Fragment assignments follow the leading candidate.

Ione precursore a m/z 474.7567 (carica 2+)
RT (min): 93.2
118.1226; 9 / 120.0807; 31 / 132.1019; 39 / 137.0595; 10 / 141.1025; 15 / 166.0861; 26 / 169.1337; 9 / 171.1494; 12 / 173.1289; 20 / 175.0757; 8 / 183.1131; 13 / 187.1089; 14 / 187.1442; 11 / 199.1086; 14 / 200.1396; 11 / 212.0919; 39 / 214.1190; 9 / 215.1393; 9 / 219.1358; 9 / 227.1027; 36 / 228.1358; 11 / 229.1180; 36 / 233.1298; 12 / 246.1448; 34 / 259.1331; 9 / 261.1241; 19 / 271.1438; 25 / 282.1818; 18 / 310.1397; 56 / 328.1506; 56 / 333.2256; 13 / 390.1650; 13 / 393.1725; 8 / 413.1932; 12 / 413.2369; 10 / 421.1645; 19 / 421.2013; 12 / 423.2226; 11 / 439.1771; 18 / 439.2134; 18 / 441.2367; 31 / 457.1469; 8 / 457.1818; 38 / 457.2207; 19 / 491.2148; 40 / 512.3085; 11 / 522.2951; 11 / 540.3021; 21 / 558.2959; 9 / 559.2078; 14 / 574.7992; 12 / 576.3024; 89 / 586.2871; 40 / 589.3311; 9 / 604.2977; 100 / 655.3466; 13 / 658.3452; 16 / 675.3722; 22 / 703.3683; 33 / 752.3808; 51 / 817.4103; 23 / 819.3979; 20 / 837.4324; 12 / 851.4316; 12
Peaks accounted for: 132.1019 [y1 +L], 246.1448 [y2 +N], 261.1241 [b2 +YP], 390.1650 [b3 +E], 491.2148 [b4 +T], 604.2977 [b5 +L], 703.3683 [b6 +V], 817.4103 [b7 +N], 228.1358 [y2-H2O], 229.1180 [y2-NH3], 586.2871 [b5-H2O], 233.1298 [a2], 576.3024 [a5], 675.3722 [a6], 310.1397 [int(PET-H2O)], 328.1506 [int(PET)], 441.2367 [int(PETL)], 540.3021 [int(PETLV)]
Putative IDs:
- YPETLVNL (0.99)
Modified residues: none
Chemical formula: C44H69N9O14
Intensity explained: 48%
Bonds covered: 6 of 7
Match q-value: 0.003
Protein: Coatomer subunit epsilon (COPE, O14579)
Protein positions: 249-256
Organism: Homo sapiens

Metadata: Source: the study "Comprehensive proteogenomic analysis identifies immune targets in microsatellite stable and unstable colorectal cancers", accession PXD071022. The biological material was derived from Homo sapiens. The sample: material: primary tumor tissue (rectum); clinical group: rectum adenocarcinoma; extract: HLA class I peptides (W6/32 immunoprecipitation). The experiment did not involve protease digestion of the sample. Which instrument? Orbitrap Ascend.